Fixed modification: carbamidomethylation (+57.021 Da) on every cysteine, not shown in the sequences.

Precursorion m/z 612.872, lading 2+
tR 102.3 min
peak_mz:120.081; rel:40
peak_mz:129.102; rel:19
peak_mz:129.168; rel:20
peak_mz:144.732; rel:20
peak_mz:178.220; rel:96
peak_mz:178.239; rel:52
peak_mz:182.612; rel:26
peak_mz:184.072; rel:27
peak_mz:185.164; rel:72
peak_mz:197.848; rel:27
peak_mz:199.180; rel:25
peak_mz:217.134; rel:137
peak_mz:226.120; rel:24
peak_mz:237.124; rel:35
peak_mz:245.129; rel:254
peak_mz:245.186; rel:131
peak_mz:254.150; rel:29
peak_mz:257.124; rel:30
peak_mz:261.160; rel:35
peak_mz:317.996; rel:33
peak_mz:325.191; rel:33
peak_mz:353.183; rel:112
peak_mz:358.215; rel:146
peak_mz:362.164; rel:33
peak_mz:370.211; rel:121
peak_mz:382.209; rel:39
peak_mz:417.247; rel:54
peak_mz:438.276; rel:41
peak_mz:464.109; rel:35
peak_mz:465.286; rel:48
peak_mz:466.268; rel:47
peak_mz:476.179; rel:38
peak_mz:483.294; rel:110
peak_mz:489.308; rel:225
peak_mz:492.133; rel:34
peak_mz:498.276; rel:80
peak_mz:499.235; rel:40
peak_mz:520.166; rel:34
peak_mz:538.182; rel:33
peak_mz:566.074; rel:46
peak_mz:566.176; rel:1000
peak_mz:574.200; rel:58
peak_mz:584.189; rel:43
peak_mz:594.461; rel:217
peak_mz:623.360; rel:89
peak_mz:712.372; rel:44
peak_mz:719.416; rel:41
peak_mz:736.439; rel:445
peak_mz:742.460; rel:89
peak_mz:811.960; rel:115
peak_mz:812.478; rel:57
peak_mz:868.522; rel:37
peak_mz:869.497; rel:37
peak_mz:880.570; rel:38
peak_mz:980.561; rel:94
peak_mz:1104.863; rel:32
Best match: QQLIPGVPFLL
Confidence in the match: 0.99
PTMs: none
Chemical formula: C60H97N13O14
Calculated mass: 1223.7278 Da
Peptide ends: one end was not made by the enzyme
Labelled peaks: 120.08 (F immonium), 245.19 (y2), 254.15 (int PGV), 257.12 (b2), 353.18 (b3-NH3), 358.22 (int PFL), 370.21 (b3), 465.29 (b4-H2O), 466.27 (b4-NH3), 483.29 (b4), 489.31 (y4), 498.28 (int PGVPF), 719.42 (b7-NH3), 736.44 (b7), 742.46 (y7), 980.56 (b9)

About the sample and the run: Proteins were digested with trypsin. MS/MS on Orbitrap Fusion Lumos, fragmentation by HCD.